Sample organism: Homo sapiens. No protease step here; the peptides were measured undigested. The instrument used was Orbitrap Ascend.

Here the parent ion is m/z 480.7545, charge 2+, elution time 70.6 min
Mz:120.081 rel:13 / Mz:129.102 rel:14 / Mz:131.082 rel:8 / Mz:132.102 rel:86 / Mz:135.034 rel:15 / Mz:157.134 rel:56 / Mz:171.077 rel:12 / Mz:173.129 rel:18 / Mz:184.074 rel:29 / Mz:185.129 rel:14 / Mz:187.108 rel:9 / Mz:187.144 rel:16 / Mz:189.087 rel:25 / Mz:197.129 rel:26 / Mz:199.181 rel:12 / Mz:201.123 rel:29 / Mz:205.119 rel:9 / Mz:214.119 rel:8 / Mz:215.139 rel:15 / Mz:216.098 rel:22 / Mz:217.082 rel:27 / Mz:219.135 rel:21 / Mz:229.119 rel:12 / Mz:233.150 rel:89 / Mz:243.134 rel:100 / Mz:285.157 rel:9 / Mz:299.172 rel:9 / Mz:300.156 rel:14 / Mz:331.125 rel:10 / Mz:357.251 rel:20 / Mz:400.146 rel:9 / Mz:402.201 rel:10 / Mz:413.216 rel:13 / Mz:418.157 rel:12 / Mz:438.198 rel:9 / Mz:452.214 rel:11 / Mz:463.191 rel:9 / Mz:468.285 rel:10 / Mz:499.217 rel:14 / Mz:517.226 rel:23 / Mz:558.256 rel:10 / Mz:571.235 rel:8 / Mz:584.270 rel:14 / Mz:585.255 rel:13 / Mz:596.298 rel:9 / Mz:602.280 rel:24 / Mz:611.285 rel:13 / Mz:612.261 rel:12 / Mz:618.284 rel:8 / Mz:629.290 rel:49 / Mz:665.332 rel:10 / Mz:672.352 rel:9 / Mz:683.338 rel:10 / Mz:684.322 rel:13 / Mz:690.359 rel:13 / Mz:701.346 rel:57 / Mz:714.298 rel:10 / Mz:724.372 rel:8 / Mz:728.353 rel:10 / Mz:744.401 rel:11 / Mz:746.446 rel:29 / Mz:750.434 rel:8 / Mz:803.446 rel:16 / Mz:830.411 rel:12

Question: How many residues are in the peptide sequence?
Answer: Residue count: 9.

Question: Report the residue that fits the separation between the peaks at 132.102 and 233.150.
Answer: Subtraction gives 101.048, which matches the residue mass of threonine (T) (101.048).

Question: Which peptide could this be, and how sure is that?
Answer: SENINAVTL, probability 99%

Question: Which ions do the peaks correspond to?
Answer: y1 = 132.102 | a2 = 189.087 | y2-H2O = 215.139 | b2 = 217.082 | y2 = 233.150 | int(NAV) = 285.157 | int(INA) = 299.172 | b3 = 331.125 | int(NINA) = 413.216 | b5 = 558.256 | b6-H2O = 611.285 | b6-NH3 = 612.261 | b6 = 629.290 | b7 = 728.353

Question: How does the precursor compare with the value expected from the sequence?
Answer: We calculate m/z 480.7535, so the error is +2.2 ppm.

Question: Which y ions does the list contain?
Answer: y1 and y2.

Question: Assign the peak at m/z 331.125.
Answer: Peak m/z 331.125 -> b3: the first 3 residues (SEN), charge 1+.